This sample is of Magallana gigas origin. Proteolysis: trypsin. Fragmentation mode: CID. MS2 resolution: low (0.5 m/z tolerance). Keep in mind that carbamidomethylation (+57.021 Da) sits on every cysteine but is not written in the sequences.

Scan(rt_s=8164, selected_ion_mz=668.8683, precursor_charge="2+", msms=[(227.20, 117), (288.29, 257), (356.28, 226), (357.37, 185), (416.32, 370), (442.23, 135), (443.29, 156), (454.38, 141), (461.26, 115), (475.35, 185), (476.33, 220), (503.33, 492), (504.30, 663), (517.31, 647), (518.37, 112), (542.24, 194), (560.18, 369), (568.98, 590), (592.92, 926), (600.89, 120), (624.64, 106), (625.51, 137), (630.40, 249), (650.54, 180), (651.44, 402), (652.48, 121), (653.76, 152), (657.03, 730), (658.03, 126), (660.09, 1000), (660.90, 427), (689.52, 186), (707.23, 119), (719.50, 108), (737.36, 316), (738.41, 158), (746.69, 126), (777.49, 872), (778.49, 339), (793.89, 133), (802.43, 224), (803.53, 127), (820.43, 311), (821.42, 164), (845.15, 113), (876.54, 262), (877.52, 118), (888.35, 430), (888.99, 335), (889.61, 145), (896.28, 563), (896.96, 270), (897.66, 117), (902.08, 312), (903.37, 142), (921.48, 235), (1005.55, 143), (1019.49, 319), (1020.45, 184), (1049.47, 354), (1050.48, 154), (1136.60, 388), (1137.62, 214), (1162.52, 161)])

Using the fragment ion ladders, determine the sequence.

The precursor has m/z 668.8683 and charge 2+, which gives a neutral mass of 1335.722 Da.

y-ion series, C-terminus onward, starting at 19.018 (water plus a proton):
y2 288.29: +269.27 = a gap that fits L/I + R (order open)
y3 416.32: +128.03 = K/Q
y4 517.31: +100.99 = T
y5 630.40: +113.09 = L/I
y6 777.49: +147.09 = F
y7 876.54: +99.05 = V
y8 1005.55: +129.01 = E
y9 1136.60: +131.05 = M
From the last y ion up to MH+: 200.13 = a gap that fits A + E, or L/I + S, or T + V (order open)

b series from the N-terminal end, starting value H+ (1.007):
b? 461.26: +460.25 = an unassigned stretch
b? 560.18: +98.92 = V
b? 707.23: +147.05 = F
b? 820.43: +113.20 = L/I
b? 921.48: +101.05 = T
b? 1049.47: +127.99 = K/Q
b? 1162.52: +113.05 = L/I
Delta mass, final b ion to full peptide (MH+ minus water): 156.20 = R

Together the steps give <gap 200.13>MEVFLT(K/Q)LR, with each open stretch written as its mass. Leu and Ile weigh the same, so both are written L.

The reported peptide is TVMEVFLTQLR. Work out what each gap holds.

200.13: TV, 200.116 by calculation
The peptide's calculated mass is 1335.722 Da.

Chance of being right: 0.99
Annotation: 288.29 (y2+) | 416.32 (y3+) | 443.29 (b4-H2O+) | 461.26 (b4+) | 503.33 (y8++) | 517.31 (y4+) | 518.37 (y4+ M+1) | 542.24 (b5-H2O+) | 560.18 (b5+) | 568.98 (y9++) | 630.40 (y5+) | 660.09 (precursor-H2O++) | 707.23 (b6+) | 777.49 (y6+) | 778.49 (y6+ M+1) | 802.43 (b7-H2O+) | 803.53 (b7-H2O+ M+1) | 820.43 (b7+) | 821.42 (b7+ M+1) | 876.54 (y7+) | 877.52 (y7+ M+1) | 903.37 (b8-H2O+) | 921.48 (b8+) | 1005.55 (y8+) | 1049.47 (b9+) | 1050.48 (b9+ M+1) | 1136.60 (y9+) | 1137.62 (y9+ M+1) | 1162.52 (b10+)